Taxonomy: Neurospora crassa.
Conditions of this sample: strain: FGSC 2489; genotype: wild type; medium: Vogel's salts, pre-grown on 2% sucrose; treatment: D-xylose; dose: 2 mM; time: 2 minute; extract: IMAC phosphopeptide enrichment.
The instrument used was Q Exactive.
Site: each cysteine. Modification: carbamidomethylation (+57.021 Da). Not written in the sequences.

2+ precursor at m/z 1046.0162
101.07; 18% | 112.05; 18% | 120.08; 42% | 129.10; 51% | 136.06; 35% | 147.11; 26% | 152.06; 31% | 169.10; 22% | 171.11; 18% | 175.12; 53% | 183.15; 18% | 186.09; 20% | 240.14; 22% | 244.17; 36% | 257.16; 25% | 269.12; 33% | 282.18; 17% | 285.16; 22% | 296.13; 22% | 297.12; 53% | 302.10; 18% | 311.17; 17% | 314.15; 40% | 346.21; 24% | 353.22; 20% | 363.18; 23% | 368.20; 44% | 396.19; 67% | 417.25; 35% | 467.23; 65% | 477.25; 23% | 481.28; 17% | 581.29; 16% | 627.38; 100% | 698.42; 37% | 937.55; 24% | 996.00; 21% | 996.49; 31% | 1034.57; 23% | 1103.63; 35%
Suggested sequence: no peptide assigned
Neutral mass: 2090.018 Da